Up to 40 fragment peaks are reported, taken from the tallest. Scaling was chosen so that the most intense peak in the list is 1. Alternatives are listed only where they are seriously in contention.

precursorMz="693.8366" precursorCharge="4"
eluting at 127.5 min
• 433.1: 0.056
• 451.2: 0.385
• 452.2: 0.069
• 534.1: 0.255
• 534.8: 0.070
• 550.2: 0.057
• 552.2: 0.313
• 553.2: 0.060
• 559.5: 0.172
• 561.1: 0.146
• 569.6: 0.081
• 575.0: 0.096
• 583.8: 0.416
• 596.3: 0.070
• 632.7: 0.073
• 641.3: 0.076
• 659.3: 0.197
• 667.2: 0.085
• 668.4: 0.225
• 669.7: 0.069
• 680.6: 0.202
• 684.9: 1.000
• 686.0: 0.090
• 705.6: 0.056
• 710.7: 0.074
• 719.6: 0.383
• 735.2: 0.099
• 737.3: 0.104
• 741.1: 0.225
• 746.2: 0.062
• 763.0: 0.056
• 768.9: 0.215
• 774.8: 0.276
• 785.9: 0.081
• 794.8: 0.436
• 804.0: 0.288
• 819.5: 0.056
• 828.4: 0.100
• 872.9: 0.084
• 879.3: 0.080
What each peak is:
451.2 → y1 +K[TMTpro]
552.2 → y2 +T
559.5 → y7++
668.4 → y8++ +W[Dioxidation]
746.2 → y10++ +GV
804.0 → y11++ +D
433.1 → b1 +[TMTpro]-Q
596.3 → b2 +Y
667.2 → b3 +A
583.8 → b8++
641.3 → b9++ +D
669.7 → b10++ +G
719.6 → b11++ +V
828.4 → b12++ +W[Dioxidation]
819.5 → b12-H2O++
879.3 → b5-NH3 or b13++
452.2 → y1 M+1
553.2 → y2 M+1
Best hit: [TMTpro]-QYANDNGVDGVW[Dioxidation]TYDDATK[TMTpro]
Match probability: 0.85
Chemical formula: C108[13C]14H180N26[15N]4O43
Precursor mass error: +0.0 ppm
Share of listed intensity explained: 43%
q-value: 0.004
Species: Streptococcus sp.
Order not shown by the fragments: N4-V8, T13-A17

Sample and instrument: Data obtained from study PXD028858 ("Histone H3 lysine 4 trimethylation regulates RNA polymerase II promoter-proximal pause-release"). The sample comes from Mus musculus. Conditions of this sample: strain: E14 embryonic stem cells, DPY30-mAID; material: cells; extract: immunoprecipitate; mixed conditions: vehicle (DMSO) 0 h and auxin 8 h; anti-RNA polymerase II and IgG control pull-downs. Proteins were proteolysed with trypsin. Instrument: Orbitrap Fusion Lumos, CID. MS2 resolution: low (0.5 m/z tolerance).